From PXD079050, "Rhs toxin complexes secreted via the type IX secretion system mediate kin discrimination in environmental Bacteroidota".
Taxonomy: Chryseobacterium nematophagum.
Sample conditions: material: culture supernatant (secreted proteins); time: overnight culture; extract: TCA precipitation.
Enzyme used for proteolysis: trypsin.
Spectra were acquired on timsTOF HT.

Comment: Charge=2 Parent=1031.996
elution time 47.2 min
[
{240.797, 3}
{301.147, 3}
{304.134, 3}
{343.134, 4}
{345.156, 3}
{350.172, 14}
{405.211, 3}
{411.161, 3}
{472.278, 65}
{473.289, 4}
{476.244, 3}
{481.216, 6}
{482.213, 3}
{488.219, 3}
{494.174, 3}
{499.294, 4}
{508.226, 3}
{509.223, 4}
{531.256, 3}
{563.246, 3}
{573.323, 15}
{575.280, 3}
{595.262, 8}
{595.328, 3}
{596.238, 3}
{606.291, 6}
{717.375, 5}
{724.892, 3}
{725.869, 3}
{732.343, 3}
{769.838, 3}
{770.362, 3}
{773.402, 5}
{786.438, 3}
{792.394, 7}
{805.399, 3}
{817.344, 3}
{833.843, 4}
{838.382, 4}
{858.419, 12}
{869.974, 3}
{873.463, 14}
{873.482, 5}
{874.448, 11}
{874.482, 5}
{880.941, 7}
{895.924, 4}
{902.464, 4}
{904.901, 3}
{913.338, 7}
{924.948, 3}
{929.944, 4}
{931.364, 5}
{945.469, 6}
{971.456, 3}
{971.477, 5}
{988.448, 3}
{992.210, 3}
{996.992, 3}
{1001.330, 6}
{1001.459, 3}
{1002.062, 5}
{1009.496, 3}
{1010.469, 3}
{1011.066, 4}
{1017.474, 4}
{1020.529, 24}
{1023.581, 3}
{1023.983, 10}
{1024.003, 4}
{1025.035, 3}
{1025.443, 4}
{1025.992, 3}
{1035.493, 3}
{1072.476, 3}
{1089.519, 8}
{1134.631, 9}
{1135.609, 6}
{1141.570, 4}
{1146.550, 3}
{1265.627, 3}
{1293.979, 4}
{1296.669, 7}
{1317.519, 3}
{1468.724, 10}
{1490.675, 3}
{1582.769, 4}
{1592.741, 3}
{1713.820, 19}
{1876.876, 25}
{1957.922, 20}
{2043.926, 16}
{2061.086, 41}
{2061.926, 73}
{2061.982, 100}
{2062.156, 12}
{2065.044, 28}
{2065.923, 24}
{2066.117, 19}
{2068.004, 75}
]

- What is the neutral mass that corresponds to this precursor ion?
  The expression (m/z − 1.00728) × 2 evaluates to 2061.977 Da.

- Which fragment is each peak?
  472.278 y(4), 573.323 y(5), 786.438 y(7), 873.463 y(8), 1020.529 y(9), 1296.669 y(11), 1468.724 y(13), 1582.769 y(14), 1713.820 y(15), 1876.876 y(16), 350.172 b(3), 481.216 b(4), 595.262 b(5), 1490.675 b(13), 725.869 y(13)-H2O++, 929.944 y(16)-H2O++, 1957.922 y(17)-H2O, 913.338 b(8)-NH3, 1025.443 b(9)-H2O, 508.226 internal-VYMN

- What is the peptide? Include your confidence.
  SVYMNN(deam)GYLFSNVTPVEK, probability 0.95

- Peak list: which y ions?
  y4, y5, y7, y8, y9, y11, y13, y14, y15 and y16.

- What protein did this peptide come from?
  Outer membrane protein assembly factor BamA (bamA, A0A3M7TE86), residues 348 to 365.